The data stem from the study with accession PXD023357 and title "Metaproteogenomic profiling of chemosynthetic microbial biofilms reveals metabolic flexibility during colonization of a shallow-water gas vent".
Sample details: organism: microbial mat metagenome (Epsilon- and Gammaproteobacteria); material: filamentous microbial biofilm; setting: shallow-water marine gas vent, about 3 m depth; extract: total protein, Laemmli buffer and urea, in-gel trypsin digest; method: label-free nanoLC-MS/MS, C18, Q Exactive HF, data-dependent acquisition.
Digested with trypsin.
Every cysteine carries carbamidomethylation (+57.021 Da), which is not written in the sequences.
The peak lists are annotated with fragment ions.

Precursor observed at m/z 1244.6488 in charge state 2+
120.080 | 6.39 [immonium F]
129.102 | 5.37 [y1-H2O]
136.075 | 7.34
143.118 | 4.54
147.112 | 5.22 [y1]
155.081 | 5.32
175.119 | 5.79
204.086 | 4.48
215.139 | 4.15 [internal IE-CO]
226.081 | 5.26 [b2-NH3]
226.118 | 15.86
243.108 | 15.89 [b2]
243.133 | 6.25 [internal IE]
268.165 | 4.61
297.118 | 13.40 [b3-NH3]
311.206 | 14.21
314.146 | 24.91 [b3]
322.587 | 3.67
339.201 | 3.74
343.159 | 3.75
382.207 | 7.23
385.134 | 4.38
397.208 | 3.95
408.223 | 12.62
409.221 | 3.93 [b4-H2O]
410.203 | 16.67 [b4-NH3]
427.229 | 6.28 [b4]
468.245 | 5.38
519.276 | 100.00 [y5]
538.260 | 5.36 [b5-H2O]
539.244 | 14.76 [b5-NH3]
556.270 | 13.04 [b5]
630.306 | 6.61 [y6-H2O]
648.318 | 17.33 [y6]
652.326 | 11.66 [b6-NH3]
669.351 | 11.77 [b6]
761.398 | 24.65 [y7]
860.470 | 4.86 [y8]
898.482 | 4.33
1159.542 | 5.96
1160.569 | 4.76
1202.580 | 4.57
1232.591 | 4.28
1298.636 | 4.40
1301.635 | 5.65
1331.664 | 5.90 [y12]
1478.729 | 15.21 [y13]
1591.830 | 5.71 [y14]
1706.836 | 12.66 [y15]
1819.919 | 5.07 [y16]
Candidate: QNAIELLDLFDNEIVLEPSSTK (0.99)
PTMs: none
Elemental formula: C110H178N26O39
Calculated monoisotopic mass: 2487.2744 Da
Error: +3.5 ppm
Intensity explained: 72%
Cleavages seen: 14 of 21
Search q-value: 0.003
Measured neutral mass: 2487.283 Da